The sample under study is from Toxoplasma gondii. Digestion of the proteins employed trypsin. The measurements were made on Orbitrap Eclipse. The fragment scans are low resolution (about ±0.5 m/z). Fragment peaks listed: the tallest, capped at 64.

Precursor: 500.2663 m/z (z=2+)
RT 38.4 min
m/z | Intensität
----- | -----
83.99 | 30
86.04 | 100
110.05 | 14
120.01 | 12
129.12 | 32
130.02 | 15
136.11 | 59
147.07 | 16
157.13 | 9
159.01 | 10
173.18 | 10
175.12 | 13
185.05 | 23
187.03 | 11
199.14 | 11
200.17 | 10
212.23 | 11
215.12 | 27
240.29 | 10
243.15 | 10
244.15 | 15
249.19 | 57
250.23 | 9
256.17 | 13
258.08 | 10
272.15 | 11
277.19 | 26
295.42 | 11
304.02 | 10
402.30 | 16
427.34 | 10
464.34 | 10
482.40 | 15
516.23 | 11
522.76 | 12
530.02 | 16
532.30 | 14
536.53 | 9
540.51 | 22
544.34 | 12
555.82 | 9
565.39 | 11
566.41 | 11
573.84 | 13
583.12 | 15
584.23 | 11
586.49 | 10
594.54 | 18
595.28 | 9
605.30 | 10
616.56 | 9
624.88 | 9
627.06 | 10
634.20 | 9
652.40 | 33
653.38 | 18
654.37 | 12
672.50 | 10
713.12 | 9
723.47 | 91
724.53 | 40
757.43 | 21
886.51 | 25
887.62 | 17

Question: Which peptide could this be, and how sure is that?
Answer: LYASYLGGR (prob. 99%)

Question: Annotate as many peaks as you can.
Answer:
136.11: immonium Y
157.13: y1-H2O
175.12: y1
215.12: y2-NH3
249.19: a2
272.15: y3-NH3
277.19: b2
402.30: y4
565.39: y5
652.40: y6
653.38: y6 13C
723.47: y7
724.53: y7 13C
886.51: y8
887.62: y8 13C

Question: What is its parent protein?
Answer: Protein-serine/threonine kinase (TGME49_219682, S8EUE1), residues 693 to 701.

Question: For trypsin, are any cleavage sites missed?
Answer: None present.

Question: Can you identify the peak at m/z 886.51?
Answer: At m/z 886.51 the ion is y8, which denotes the last 8 residues (YASYLGGR), charge 1+.

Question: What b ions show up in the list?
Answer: b2.